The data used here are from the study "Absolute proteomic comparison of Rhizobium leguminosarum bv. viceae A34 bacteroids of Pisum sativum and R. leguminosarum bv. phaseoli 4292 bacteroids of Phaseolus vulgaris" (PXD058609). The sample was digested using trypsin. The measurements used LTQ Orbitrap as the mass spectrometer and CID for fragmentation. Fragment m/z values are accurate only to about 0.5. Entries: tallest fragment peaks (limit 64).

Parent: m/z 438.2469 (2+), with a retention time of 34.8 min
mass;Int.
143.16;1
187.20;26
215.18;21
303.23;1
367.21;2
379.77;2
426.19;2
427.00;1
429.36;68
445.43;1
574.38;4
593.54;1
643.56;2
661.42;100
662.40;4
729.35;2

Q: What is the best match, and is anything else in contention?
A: TLSEAAGVK
Confidence: very high

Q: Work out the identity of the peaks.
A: a2+ at 187.20, b2+ at 215.18, y3+ at 303.23, precursor-H2O++ at 429.36, y6+ at 574.38, y7-H2O+ at 643.56, y7+ at 661.42, y7+ iso1 at 662.40

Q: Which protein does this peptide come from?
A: DUF541 domain-containing protein (GFL91_32125, A0A8I2KIE8, Rhizobium leguminosarum), residues 184 to 192; number of other genes with the same peptide: 1.

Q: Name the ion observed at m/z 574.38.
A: m/z 574.38 represents y6+, namely the last 6 residues (EAAGVK), charge 1+.